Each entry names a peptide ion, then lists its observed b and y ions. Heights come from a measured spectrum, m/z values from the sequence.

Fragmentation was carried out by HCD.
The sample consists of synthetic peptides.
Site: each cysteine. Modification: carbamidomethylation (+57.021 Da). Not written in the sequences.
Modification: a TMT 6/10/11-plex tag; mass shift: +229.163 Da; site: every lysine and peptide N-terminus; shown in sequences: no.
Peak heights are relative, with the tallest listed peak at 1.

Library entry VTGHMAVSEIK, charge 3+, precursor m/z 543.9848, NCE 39
312.687,"0.93" <b4++>
329.239,"0.10" <b1+>
376.276,"0.41" <y1+>
378.207,"0.17" <b5++>
413.726,"0.11" <b6++>
430.286,"0.13" <b2+>
487.308,"1.00" <b3+>
489.360,"0.21" <y2+>
618.402,"0.08" <y3+>
624.367,"0.54" <b4+>
705.434,"0.29" <y4+>
755.407,"0.04" <b5+>
804.503,"0.09" <y5+>
826.444,"0.02" <b6+>
875.540,"0.07" <y6+>
1006.580,"0.01" <y7+>

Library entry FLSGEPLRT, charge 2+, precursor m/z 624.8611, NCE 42
120.066,"0.08" <y1+>
276.167,"0.05" <y2+>
377.239,"0.35" <b1+>
486.303,"0.38" <y4+>
490.323,"0.20" <b2+>
565.332,"0.09" <b8++>
577.355,"0.18" <b3+>
634.376,"0.34" <b4+>
672.367,"0.05" <y6+>
759.400,"0.17" <y7+>
763.419,"1.00" <b5+>
860.472,"0.11" <b6+>
872.484,"0.19" <y8+>
973.556,"0.12" <b7+>

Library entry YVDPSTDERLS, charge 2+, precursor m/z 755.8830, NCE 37
106.050,"0.01" <y1+>
219.134,"0.02" <y2+>
375.235,"0.10" <y3+>
393.234,"0.24" <b1+>
492.302,"0.14" <b2+>
504.278,"0.61" <y4+>
607.329,"1.00" <b3+>
619.305,"0.02" <y5+>
646.820,"0.10" <b9++>
703.362,"0.03" <b10++>
704.382,"0.02" <b4+>
720.352,"0.01" <y6+>
791.414,"0.05" <b5+>
807.384,"0.01" <y7+>
892.461,"0.02" <b6+>
904.437,"0.89" <y8+>
1007.488,"0.16" <b7+>
1019.464,"0.03" <y9+>
1118.532,"0.03" <y10+>
1136.531,"0.03" <b8+>

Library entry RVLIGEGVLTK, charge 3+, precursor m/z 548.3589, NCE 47
193.639,"0.31" <b1++>
243.174,"0.12" <b2++>
299.716,"0.18" <b3++>
356.258,"0.05" <b4++>
376.276,"0.77" <y1+>
384.768,"0.14" <b5++>
386.271,"0.22" <b1+>
449.290,"0.39" <b6++>
477.323,"1.00" <y2+>
477.800,"0.48" <b7++>
485.340,"0.06" <b2+>
527.335,"0.07" <b8++>
583.877,"0.01" <b9++>
590.407,"0.38" <y3+>
598.424,"0.08" <b3+>
689.476,"0.03" <y4+>
711.508,"0.03" <b4+>
746.497,"0.05" <y5+>
768.529,"0.04" <b5+>
897.572,"0.12" <b6+>
932.561,"0.03" <y7+>
954.593,"0.21" <b7+>
1053.662,"0.03" <b8+>

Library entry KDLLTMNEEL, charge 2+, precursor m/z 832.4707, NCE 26
132.102,"0.02" <y1+>
261.145,"0.02" <y2+>
390.187,"0.01" <y3+>
504.230,"0.02" <y4+>
515.339,"0.16" <b5++>
580.859,"0.16" <b6++>
587.428,"0.03" <b1+>
635.271,"0.01" <y5+>
637.881,"0.34" <b7++>
702.402,"0.69" <b8++>
736.318,"0.02" <y6+>
766.923,"1.00" <b9++>
928.623,"0.10" <b4+>
962.486,"0.03" <y8+>
1029.671,"0.05" <b5+>
1160.711,"0.04" <b6+>
1274.754,"0.04" <b7+>